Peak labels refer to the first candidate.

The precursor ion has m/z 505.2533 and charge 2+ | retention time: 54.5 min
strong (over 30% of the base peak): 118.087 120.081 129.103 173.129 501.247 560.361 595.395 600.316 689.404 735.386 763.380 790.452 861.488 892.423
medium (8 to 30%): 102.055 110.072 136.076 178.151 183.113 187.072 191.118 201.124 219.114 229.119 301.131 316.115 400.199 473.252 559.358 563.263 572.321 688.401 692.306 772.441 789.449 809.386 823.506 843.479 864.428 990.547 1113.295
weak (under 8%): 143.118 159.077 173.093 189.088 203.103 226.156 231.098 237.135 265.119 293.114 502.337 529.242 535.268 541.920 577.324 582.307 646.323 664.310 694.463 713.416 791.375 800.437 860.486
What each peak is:
- 102.055: Imm-E
- 110.072: Imm-H
- 118.087: y1+
- 136.076: Imm-Y
- 173.129: a2+
- 183.113: b2-H2O+
- 201.124: b2+
- 229.119: y2-H2O+
- 400.199: internal-YHV
- 473.252: a4+
- 501.247: b4+
- 529.242: internal-HVYE
- 563.263: internal-YHVY
- 572.321: a5+
- 582.307: b5-H2O+
- 600.316: b5+
- 646.323: y5+
- 735.386: a6+
- 763.380: b6+
- 791.375: y6-H2O+
- 809.386: y6+
- 864.428: a7+
- 892.423: b7+
Candidate: SLYHVYEV (confident)
Elemental formula: C48H68N10O14
Theoretical neutral mass: 1008.4916 Da
Matched intensity: 44%
Bond coverage: 6 of 7
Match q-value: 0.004
Protein match: Receptor-type tyrosine-protein phosphatase-like N (PTPRN, Q16849)
Taxon: Homo sapiens
Order not shown by the fragments: S1-L2
Likely co-fragmented peptide: FATEGLRTL (2+, m/z 504.28): b2+ 219.114, y4+ 502.337, y5+ 559.358, y6+ 688.401, y7+ 789.449, y8+ 860.486

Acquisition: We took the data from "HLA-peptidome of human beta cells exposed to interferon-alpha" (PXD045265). Source organism: Homo sapiens. Sample details: strain: ECN90 beta-cell line; material: pancreatic beta cells; treatment: interferon-alpha; fraction: even HPLC fractions pool. Prep note: protease digestion skipped. Measurements were performed with Q Exactive HF as the instrument.